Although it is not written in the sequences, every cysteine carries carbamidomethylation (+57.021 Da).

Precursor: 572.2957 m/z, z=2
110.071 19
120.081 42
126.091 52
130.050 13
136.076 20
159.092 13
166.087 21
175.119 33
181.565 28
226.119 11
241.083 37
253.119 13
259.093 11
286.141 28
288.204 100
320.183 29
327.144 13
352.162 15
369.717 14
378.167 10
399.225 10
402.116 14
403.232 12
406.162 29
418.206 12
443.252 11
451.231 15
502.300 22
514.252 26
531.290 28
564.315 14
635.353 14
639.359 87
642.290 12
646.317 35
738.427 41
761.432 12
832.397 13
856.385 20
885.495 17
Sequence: (+42.01)-SEFVHVDLR
Est. probability: 0.90
Calculated mass: 1142.5720 Da; Intensity explained: 61%; Bond coverage: 8 of 8; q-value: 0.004; Protein match: Adenylate cyclase (CYR1, P08678); Species: Saccharomyces cerevisiae
Peaks accounted for:
288.204 → y2
639.359 → y5
120.081 → Imm-F
738.427 → y6
241.083 → b2-H2O
175.119 → y1
320.183 → y5 2+
406.162 → b3
502.300 → y4
856.385 → b7
110.071 → Imm-H
885.495 → y7
451.231 → int VHVD
352.162 → int HVD
369.717 → y6 2+
130.050 → b1
403.232 → y3
642.290 → b5
259.093 → b2
443.252 → y7 2+
378.167 → a3

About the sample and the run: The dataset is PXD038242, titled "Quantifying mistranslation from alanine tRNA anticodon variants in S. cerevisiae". Source species: Saccharomyces cerevisiae. Sample conditions: material: cells; medium: medium lacking leucine and uracil. The peptides come from proteins digested with trypsin. Instrument = Orbitrap Eclipse; fragmentation = HCD.